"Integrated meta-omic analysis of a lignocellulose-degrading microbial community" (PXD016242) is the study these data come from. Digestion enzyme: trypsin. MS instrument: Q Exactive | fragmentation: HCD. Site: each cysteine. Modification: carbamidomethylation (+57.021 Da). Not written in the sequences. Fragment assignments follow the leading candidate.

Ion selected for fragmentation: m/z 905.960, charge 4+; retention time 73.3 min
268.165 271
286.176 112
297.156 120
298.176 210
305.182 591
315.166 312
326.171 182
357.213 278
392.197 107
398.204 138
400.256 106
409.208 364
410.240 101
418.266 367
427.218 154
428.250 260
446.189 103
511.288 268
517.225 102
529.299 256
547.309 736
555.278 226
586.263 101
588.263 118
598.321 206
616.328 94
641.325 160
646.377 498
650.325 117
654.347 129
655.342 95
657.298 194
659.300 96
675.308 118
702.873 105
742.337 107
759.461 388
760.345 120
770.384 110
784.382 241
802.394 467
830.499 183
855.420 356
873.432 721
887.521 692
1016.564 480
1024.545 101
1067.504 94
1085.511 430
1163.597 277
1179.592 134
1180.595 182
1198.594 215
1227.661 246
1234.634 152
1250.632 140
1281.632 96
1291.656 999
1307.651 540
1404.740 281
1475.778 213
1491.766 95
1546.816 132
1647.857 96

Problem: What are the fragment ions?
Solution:
y3 +TGK: 305.182
y4 +L: 418.266
y5 +E: 547.309
y6 +V: 646.377
y7 +L: 759.461
y8 +A: 830.499
y9 +G: 887.521
y10 +E: 1016.564
y11 +M(diox): 1179.592
y12 +A: 1250.632
y13 +G: 1307.651
y15 +AI: 1491.766
b3 +ITA: 286.176
b4 +A: 357.213
b5 +A: 428.250
b6 +T: 529.299
b7 +S: 616.328
b9 +GE: 802.394
b10 +A: 873.432
b12 +PD: 1085.511
b13 +I: 1198.594
y4-H2O: 400.256
b3-H2O: 268.165
b5-H2O: 410.240
b6-H2O: 511.288
b7-H2O: 598.321
b8-H2O: 655.342
b9-H2O: 784.382
b10-H2O: 855.420
b12-H2O: 1067.504
b13-H2O: 1180.595
b14-H2O: 1281.632
internal TAAA: 315.166
internal PDI: 326.171
internal PDIT: 427.218
internal PDITQ: 555.278
internal PDITQV: 654.347

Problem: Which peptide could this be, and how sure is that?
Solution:
  ITAAATSGEAPDITQVGSTWTAAIGAM(diox)EGALVELTGK (probable, 90%)